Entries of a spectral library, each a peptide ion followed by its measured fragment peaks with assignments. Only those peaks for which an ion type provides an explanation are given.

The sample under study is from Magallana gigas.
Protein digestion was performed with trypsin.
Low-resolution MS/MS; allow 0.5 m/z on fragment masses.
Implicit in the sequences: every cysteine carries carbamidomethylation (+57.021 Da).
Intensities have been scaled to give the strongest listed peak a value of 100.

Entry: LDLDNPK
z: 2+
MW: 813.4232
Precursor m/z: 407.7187
• 201.1:12 "a2"
• 227.3:3 "y2-NH3"
• 229.1:38 "b2"
• 244.3:3 "y2"
• 342.3:5 "b3"
• 358.2:6 "y3"
• 398.8:48 "precursor-H2O^2"
• 473.2:19 "y4"
• 474.2:6 "y4 iso1"
• 586.3:100 "y5"
• 587.3:26 "y5 iso1"
• 701.4:21 "y6"
• 702.4:7 "y6 iso1"
Certainty: 0.99

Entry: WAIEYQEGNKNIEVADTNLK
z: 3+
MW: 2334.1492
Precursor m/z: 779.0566
• 590.3:27 "y5"
• 661.4:62 "y6"
• 662.4:23 "y6 iso1"
• 667.5:51 "b11^2"
• 708.7:20 "y13^2"
• 724.0:97 "b12^2"
• 760.5:76 "y7"
• 873.8:18 "b15^2"
• 889.5:100 "y8"
• 890.6:55 "y8 iso1"
• 918.8:24 "y16^2"
• 983.2:57 "y17^2"
• 1002.4:16 "y9"
• 1039.7:89 "y18^2"
• 1095.1:15 "b19^2"
Certainty: 0.99